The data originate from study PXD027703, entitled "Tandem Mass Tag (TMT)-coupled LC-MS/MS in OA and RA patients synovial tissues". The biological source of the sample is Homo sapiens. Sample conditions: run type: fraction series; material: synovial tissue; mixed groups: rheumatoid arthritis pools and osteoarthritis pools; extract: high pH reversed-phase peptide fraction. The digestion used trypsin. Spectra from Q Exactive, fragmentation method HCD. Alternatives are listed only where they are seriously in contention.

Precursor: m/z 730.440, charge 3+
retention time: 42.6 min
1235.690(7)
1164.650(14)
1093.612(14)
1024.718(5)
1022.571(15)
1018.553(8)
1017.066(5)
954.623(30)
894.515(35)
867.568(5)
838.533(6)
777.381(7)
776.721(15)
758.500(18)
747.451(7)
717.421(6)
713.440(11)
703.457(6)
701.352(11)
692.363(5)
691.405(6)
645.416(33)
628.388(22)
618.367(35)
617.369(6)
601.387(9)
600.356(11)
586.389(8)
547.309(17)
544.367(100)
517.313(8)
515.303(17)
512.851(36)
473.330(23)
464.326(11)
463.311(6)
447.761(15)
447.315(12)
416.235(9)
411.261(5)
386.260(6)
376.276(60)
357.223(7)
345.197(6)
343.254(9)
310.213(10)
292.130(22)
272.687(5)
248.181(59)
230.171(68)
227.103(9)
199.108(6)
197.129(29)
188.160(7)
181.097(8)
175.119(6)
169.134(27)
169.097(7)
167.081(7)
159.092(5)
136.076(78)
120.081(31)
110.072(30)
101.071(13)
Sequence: [TMT6plex]-ISSTLYQAAAPVLTPAK[TMT6plex]
Estimated confidence: 99%
Runners-up: none
Mods: a TMT 6/10/11-plex tag on the N-terminus and a TMT 6/10/11-plex tag on K17
Protein match: Dolichyl-diphosphooligosaccharide--protein glycosyltransferase subunit KCP2 (KRTCAP2, Q8N6L1)
Position in protein: 111-127
Neutral mass: 2188.298 Da
Order taken from the database: S2-T4, L5-Y6, P11-V12
Interpreted peaks:
m/z 544.367: y3
m/z 136.076: imm Y
m/z 230.171: cleaved tag
m/z 376.276: y1
m/z 618.367: b4
m/z 894.515: b6
m/z 645.416: y4
m/z 954.623: y7
m/z 197.129: internal PV
m/z 169.134: internal PV-CO
m/z 292.130: internal YQ
m/z 628.388: y4-NH3
m/z 758.500: y5
m/z 1022.571: b7
m/z 1164.650: b9
m/z 1093.612: b8
m/z 101.071: imm Q
m/z 447.315: y2
m/z 600.356: b4-H2O
m/z 713.440: b5-H2O
m/z 310.213: internal PVL
m/z 343.254: b1
m/z 181.097: internal TP-H2O
m/z 169.097: internal AP
m/z 1235.690: b10
m/z 199.108: internal TP
m/z 272.687: y3++
m/z 411.261: internal PVLT